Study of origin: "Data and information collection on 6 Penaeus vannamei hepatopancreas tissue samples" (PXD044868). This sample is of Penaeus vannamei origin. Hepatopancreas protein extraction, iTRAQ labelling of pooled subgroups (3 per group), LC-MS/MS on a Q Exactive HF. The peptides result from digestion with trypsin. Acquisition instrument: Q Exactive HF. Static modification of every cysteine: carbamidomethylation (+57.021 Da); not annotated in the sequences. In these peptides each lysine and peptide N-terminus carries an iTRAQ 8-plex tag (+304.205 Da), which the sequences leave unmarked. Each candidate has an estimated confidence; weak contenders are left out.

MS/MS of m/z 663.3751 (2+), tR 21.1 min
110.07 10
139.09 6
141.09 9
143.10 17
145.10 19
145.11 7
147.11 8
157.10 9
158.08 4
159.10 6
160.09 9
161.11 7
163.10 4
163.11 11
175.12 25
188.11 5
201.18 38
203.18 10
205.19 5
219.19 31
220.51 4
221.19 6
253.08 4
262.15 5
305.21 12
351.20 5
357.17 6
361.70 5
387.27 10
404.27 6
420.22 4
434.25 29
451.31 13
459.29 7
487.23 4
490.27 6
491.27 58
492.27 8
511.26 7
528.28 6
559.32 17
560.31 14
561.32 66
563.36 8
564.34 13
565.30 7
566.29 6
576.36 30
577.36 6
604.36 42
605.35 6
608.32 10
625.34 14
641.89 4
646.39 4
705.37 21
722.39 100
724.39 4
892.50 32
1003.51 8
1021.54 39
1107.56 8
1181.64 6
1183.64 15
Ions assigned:
175.12  y(1) +R
528.28  y(4) +PQQ
625.34  y(5) +P
722.39  y(6) +P
361.70  y(6)^2+
892.50  y(8) +GI
434.25  b(1) +E
491.27  b(2) +G
604.36  b(3) +I
511.26  y(4)-NH3
608.32  y(5)-NH3
705.37  y(6)-NH3
576.36  a(3)
420.22  internal-PPPQ
Sequence: EGIPPPQQR - 98%
PTMs: only the fixed ones | Calculated mass: 1324.7406 Da | Precursor mass error: -3.7 ppm | Intensity explained: 41% | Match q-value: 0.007 | Protein match: Ubiquitin-like protein NEDD8 (C7M84_008251, A0A423UAI3) | Residues: 34-42 | Organism: Penaeus vannamei | Order not fixed by the main ion series: P6-Q8